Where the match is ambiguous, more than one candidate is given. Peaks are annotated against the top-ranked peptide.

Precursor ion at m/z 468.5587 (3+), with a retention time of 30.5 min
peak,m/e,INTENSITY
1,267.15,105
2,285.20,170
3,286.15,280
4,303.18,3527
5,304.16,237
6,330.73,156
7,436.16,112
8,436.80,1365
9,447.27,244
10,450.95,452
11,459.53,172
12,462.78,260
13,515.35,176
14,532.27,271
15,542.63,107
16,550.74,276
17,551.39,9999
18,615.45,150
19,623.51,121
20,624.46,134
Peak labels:
- y2-NH3, 286.15
- y2, 303.18
- b5++, 436.80
- parent-H2O+++, 462.78
- y4, 532.27
- b7++, 551.39
Top hit: [+229.1629]-C[+57.0215]RNPDNDQR
Probability: 0.99
Modifications: a TMT 6/10/11-plex tag on the N-terminus and carbamidomethylation on C1
Calculated mass: 1402.6574 Da
Precursor mass error: -2.3 ppm
Source protein: Plasminogen (Plg, Q01177)
Residues: 425-433
Protein's organism: Rattus norvegicus
Neutral mass: 1402.654 Da
Cleavage: one end was not made by the enzyme
Order not fixed by the main ion series: C1-D5, N6-D7, Q8-R9

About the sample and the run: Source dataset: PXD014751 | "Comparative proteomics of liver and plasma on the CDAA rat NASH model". Species sampled: Rattus norvegicus. The sample: strain: Han Wistar (RjHan:WI); time: 12 weeks on diet; diet: CDAA and CSAA animals mixed in one TMT plex. The digesting enzyme was trypsin. The mass spectrometer used was Orbitrap Fusion Lumos, with CID as the fragmentation method. The fragment scans are low resolution (about ±0.5 m/z).